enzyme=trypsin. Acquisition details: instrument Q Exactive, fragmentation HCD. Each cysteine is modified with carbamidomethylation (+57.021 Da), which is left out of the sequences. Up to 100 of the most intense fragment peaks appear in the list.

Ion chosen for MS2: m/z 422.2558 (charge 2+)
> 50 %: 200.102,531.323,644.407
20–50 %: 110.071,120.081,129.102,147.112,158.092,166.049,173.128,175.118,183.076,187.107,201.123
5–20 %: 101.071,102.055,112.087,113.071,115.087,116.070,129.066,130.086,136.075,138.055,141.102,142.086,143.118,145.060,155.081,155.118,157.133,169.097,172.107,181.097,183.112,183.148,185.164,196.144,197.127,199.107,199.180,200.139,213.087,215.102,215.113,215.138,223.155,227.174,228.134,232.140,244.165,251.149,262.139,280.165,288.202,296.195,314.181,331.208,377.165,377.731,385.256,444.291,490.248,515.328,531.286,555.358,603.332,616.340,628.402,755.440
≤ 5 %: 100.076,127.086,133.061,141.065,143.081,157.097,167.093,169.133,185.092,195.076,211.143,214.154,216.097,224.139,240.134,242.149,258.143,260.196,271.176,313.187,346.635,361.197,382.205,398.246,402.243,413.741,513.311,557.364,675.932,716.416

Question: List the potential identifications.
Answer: AQLSLVGR
ID confidence: confident, 99%

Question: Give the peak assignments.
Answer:
- 644.407: y6
- 531.323: y5
- 200.102: b2
- 175.118: y1
- 183.076: b2-NH3
- 158.092: y1-NH3
- 331.208: y3
- 755.440: y7-NH3
- 232.140: y2
- 444.291: y4
- 215.113: y2-NH3
- 101.071: Imm-Q
- 314.181: y3-NH3
- 112.087: Imm-R-NH3
- 172.107: a2
- 377.731: y7-H2O(2+)
- 413.741: parent-NH3(2+)
- 313.187: b3
- 382.205: b4-H2O